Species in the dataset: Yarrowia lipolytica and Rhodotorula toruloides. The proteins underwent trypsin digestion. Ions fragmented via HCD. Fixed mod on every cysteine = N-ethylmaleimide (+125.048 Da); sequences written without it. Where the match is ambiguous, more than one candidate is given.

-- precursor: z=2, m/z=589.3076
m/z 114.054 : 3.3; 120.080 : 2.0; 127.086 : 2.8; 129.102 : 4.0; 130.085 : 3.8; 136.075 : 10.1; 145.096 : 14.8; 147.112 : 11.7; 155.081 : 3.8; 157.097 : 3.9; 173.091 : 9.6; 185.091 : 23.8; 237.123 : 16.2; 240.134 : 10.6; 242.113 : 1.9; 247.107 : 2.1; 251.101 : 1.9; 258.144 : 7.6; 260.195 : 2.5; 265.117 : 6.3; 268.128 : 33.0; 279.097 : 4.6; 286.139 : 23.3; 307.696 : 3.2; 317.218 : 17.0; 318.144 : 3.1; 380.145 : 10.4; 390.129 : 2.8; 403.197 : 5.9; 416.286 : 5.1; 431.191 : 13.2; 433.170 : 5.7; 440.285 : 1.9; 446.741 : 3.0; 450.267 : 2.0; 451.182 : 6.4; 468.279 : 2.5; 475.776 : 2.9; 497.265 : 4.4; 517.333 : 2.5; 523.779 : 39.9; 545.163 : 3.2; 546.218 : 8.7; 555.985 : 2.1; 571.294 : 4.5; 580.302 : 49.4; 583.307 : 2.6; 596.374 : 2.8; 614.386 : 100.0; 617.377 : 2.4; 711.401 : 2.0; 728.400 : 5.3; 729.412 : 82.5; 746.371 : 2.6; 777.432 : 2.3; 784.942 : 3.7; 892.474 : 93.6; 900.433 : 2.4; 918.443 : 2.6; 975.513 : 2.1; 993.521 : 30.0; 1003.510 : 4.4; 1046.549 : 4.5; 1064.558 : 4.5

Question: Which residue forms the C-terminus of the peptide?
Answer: Lysine, i.e. K.

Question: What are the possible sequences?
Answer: [Acetyl]-AATYDPTVGLK
Conf.: near certain, 99%

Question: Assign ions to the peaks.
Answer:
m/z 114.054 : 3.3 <b1>; 120.080 : 2.0 <?>; 127.086 : 2.8 <?>; 129.102 : 4.0 <y1-H2O>; 130.085 : 3.8 <y1-NH3>; 136.075 : 10.1 <immonium Y>; 145.096 : 14.8 <int AT-CO>; 147.112 : 11.7 <y1>; 155.081 : 3.8 <int AT-H2O>; 157.097 : 3.9 <a2>; 173.091 : 9.6 <int AT>; 185.091 : 23.8 <b2>; 237.123 : 16.2 <int TY-CO>; 240.134 : 10.6 <?>; 242.113 : 1.9 <?>; 247.107 : 2.1 <int TY-H2O>; 251.101 : 1.9 <int YD-CO>; 258.144 : 7.6 <a3>; 260.195 : 2.5 <y2>; 265.117 : 6.3 <int TY>; 268.128 : 33.0 <b3-H2O>; 279.097 : 4.6 <int YD>; 286.139 : 23.3 <b3>; 307.696 : 3.2 <y6 2+>; 317.218 : 17.0 <y3>; 318.144 : 3.1 <?>; 380.145 : 10.4 <int TYD>; 390.129 : 2.8 <?>; 403.197 : 5.9 <?>; 416.286 : 5.1 <y4>; 431.191 : 13.2 <b4-H2O>; 433.170 : 5.7 <?>; 440.285 : 1.9 <?>; 446.741 : 3.0 <y8 2+>; 450.267 : 2.0 <?>; 451.182 : 6.4 <int ATYD>; 468.279 : 2.5 <int PTVGL>; 475.776 : 2.9 <?>; 497.265 : 4.4 <y9 2+>; 517.333 : 2.5 <y5>; 523.779 : 39.9 <y10-H2O 2+>; 545.163 : 3.2 <?>; 546.218 : 8.7 <b5-H2O>; 555.985 : 2.1 <?>; 571.294 : 4.5 <?>; 580.302 : 49.4 <parent-H2O 2+>; 583.307 : 2.6 <?>; 596.374 : 2.8 <y6-H2O>; 614.386 : 100.0 <y6>; 617.377 : 2.4 <?>; 711.401 : 2.0 <y7-H2O>; 728.400 : 5.3 <?>; 729.412 : 82.5 <y7>; 746.371 : 2.6 <?>; 777.432 : 2.3 <?>; 784.942 : 3.7 <?>; 892.474 : 93.6 <y8>; 900.433 : 2.4 <?>; 918.443 : 2.6 <?>; 975.513 : 2.1 <y9-H2O>; 993.521 : 30.0 <y9>; 1003.510 : 4.4 <?>; 1046.549 : 4.5 <y10-H2O>; 1064.558 : 4.5 <y10>